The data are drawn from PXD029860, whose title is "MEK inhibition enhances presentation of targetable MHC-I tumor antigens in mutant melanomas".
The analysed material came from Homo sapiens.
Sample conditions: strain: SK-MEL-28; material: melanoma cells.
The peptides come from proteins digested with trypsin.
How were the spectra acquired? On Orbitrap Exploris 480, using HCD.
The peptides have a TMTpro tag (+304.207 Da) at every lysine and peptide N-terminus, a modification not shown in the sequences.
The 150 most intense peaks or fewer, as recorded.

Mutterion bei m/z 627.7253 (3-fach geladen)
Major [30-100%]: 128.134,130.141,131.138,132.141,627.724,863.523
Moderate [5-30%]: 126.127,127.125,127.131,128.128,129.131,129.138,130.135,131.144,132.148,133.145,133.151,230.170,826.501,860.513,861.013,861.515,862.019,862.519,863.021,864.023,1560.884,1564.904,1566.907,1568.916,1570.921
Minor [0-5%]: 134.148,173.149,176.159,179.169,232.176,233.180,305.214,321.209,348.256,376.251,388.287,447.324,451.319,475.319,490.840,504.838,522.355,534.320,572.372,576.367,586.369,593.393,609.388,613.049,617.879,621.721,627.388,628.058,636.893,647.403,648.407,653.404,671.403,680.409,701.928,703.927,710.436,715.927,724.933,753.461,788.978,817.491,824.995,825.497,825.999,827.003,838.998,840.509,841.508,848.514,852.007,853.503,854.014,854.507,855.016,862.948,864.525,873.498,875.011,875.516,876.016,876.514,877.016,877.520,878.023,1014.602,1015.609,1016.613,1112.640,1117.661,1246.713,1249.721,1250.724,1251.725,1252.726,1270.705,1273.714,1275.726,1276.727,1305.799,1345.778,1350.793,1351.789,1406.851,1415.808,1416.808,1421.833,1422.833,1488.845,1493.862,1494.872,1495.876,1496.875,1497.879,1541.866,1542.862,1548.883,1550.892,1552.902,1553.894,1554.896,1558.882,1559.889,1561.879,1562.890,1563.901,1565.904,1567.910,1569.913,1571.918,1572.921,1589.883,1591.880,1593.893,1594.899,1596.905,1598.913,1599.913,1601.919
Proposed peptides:
1) AVTKYTSAK 99%
Modifications: only the fixed ones
Theoretical neutral mass: 1880.1553 Da
Explained intensity: 66%
Bonds covered: 8 of 8
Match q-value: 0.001
Precursor neutral mass: 1880.154 Da
Order not shown by the fragments: none
Matched peaks: 627.724 precursor 3+, 128.134 tag reporter, 130.141 tag reporter, 131.138 tag reporter, 132.141 tag reporter, 127.125 tag reporter, 126.127 tag reporter, 129.131 tag reporter, 127.131 tag reporter, 132.148 tag reporter, 133.151 tag reporter, 133.145 tag reporter, 129.138 tag reporter, 130.135 tag reporter, 131.144 tag reporter, 128.128 tag reporter, 376.251 b(1), 710.436 y(4), 609.388 y(3), 873.498 y(5), 451.319 y(1), 628.058 precursor 3+ isotope, 305.214 cleaved tag, 475.319 b(2), 753.461 y(8) 2+, 504.838 b(4) 2+, 703.927 y(7) 2+, 715.927 b(8) 2+, 586.369 b(5) 2+, 522.355 y(2), 636.893 b(6) 2+, 680.409 b(7) 2+, 576.367 b(3), 621.721 precursor-H2O 3+, 348.256 a(1), 671.403 b(7)-H2O 2+, 653.404 y(6) 2+, 447.324 a(2), 134.148 tag reporter, 1406.851 y(7), 1305.799 y(6)